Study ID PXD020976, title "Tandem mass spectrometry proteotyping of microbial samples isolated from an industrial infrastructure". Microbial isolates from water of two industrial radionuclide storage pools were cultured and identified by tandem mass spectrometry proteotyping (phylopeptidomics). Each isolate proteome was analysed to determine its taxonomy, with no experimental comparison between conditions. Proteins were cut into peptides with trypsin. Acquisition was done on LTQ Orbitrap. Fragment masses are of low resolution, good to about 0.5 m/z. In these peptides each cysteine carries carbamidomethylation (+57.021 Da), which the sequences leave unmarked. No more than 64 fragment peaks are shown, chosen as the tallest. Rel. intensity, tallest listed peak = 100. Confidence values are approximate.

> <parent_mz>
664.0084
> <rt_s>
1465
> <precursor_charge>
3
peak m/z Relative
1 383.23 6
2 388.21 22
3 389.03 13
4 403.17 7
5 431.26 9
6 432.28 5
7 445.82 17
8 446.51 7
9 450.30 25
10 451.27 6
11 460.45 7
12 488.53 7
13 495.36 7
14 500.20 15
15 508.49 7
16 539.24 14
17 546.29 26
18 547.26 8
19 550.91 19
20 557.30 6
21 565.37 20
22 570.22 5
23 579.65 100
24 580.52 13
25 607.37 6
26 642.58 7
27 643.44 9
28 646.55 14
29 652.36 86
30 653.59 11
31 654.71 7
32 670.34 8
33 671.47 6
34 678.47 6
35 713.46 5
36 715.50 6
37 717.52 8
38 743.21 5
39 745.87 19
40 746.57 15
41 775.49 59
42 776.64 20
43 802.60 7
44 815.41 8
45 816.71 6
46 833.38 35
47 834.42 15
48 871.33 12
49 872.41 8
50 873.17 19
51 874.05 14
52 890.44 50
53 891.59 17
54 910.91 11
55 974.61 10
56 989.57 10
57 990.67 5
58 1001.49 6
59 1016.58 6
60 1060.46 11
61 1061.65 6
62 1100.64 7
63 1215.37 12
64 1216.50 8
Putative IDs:
* GISELGIYPAVDPLDSTSR [70%]
* DIASLGIYPAVDPLDSTSR [25%]
Different peptides fit this precursor.
Neutral mass: 1989.003 Da
Matched peaks for the leading candidate: 388.21: y7(2+), 445.82: y8(2+), 450.30: y4, 451.27: y4 isotope, 495.36: y9(2+), 500.20: b5, 539.24: b6-18, 550.91: b11(2+), 557.30: b6, 565.37: y5, 579.65: y11(2+), 670.34: b7, 678.47: y6, 713.46: b14(2+), 717.52: y13(2+), 745.87: y14(2+), 775.49: y7, 776.64: y7 isotope, 802.60: y15(2+), 815.41: b8-18, 833.38: b8, 834.42: b8 isotope, 890.44: y8, 891.59: y8 isotope, 910.91: y17(2+), 989.57: y9, 990.67: y9 isotope, 1001.49: b10, 1060.46: y10, 1061.65: y10 isotope, 1100.64: b11